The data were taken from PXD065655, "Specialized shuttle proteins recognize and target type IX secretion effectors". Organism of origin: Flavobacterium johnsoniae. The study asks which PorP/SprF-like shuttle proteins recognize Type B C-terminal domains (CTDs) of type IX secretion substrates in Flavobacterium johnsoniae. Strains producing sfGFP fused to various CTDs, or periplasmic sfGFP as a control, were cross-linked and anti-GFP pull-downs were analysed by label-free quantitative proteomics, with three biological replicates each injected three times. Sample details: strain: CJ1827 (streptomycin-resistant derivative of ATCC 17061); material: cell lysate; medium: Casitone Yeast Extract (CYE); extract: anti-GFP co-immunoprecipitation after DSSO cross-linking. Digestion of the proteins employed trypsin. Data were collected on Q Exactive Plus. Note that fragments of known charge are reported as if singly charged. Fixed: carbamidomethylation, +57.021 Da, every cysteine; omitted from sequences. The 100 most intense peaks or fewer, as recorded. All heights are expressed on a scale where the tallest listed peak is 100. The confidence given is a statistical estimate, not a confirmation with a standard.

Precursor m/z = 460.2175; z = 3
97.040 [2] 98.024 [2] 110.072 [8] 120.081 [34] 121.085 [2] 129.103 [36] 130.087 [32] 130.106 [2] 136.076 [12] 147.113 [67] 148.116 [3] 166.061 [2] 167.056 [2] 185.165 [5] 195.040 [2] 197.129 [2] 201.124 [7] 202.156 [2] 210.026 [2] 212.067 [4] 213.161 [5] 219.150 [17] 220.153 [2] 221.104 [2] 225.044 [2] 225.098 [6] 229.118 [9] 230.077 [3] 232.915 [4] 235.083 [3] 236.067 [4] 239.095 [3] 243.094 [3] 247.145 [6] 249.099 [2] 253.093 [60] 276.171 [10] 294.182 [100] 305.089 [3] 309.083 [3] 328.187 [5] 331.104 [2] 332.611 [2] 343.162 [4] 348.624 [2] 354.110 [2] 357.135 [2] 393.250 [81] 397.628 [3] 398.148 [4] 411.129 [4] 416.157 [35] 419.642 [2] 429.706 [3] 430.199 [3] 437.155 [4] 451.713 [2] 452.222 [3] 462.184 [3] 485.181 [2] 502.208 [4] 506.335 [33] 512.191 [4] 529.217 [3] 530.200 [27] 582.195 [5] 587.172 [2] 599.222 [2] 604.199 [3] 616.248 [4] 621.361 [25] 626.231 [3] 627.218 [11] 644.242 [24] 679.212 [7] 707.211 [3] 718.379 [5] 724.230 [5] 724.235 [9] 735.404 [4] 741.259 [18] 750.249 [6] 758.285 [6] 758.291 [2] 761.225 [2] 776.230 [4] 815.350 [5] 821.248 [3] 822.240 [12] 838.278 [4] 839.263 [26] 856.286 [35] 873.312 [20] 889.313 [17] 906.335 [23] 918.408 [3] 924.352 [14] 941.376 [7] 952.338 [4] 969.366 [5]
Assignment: DHYNNNDIVFK
Match confidence: 99%
Modifications: none | Elemental formula: C61H87N17O20 | Bonds covered: 9 of 10 | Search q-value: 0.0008 | From protein: Conserved repeat domain protein (Fjoh_3952, A5FCV7) | Taxon: Flavobacterium johnsoniae | Precursor neutral mass: 1377.631 Da | Residues the ladder does not order: D1-H2
Ion assignments:
  294.182 y2
  393.250 y3
  147.113 y1
  253.093 b2
  129.103 y1-H2O
  856.286 b7-NH3
  416.157 b3
  120.081 Imm-F
  506.335 y4
  130.087 y1-NH3
  530.200 b4
  621.361 y5
  644.242 b5
  873.312 b7
  741.259 b6-NH3
  219.150 VF-CO internal
  136.076 Imm-Y
  627.218 b5-NH3
  276.171 y2-H2O
  229.118 DI internal
  110.072 Imm-H
  201.124 DI-CO internal
  758.285 b6
  247.145 VF internal
  225.098 a2
  185.165 IV-CO internal
  213.161 IV internal
  718.379 y6-NH3
  969.366 b8-NH3
  328.187 DIV internal
  735.404 y6
  616.248 a5
  512.191 b4-H2O
  343.162 NDI internal
  398.148 b3-H2O
  502.208 a4
  148.116 y1 isotope
  230.077 ND internal
  529.217 HYNN internal
  235.083 b2-H2O
  626.231 b5-H2O
  220.153 VF-CO internal isotope
  121.085 Imm-F isotope
  130.106 y1-H2O isotope
  197.129 y3 2+